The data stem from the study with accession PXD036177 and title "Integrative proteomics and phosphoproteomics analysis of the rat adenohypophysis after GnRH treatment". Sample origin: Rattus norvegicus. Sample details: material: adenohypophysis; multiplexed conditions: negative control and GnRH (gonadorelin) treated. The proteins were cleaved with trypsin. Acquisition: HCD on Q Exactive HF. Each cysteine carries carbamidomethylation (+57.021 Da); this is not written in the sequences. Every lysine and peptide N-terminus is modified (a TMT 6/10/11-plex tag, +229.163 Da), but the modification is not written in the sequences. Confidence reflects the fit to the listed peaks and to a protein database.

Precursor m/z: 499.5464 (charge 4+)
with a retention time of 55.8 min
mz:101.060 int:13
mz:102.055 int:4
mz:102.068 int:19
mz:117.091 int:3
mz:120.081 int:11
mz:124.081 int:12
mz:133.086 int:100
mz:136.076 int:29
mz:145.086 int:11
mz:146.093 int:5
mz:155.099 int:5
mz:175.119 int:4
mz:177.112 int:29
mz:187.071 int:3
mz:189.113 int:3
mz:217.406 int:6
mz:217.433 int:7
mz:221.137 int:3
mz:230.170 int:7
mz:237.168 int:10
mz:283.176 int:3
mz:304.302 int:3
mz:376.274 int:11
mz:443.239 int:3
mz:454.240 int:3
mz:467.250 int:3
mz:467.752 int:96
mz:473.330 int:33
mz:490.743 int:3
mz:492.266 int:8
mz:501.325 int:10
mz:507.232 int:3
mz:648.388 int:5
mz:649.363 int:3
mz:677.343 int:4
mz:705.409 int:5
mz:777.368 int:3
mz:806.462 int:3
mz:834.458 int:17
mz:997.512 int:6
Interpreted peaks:
376.274	y1 +K
473.330	y2 +P
237.168	y2++
501.325	b3 +LSA
648.388	b4 +F
705.409	b5 +G
834.458	b6 +E
997.512	b7 +Y
806.462	a6
102.055	imm. E
120.081	imm. F
136.076	imm. Y
230.170	whole tag
Matches:
- LSAFGEYVAEILPK (near certain)
Modified residues: only the fixed ones
Intensity explained: 30%
Backbone bonds with an ion: 7 of 13
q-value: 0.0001
Precursor neutral mass: 1994.156 Da
Stretches of unproven order: L1-A3, V8-L12